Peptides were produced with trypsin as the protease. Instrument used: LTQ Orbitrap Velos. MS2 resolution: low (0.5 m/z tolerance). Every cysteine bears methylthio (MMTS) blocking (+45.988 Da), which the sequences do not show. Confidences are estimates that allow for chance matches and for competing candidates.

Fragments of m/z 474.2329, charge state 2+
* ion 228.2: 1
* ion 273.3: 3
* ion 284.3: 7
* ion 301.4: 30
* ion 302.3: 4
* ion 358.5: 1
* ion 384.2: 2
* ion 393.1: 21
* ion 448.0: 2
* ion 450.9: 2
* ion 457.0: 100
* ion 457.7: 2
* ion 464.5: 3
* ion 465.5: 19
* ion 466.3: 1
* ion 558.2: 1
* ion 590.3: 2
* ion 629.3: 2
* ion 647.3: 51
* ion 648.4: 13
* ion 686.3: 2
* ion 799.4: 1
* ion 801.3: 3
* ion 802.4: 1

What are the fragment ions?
{"y5": 590.3, "y6 +G": 647.3, "y7(2+) +H": 393.1, "b5": 558.2, "b6 +Q": 686.3, "b7 +D": 801.3, "y6-H2O": 629.3, "a2": 273.3, "parent-H2O(2+)": 465.5, "y6 isotope": 648.4, "b7 isotope": 802.4}

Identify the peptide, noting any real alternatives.
YHGTVQDK (near certain)

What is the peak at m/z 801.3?
The peak at m/z 801.3 comes from b7, that is, the first 7 residues (YHGTVQD), charge 1+.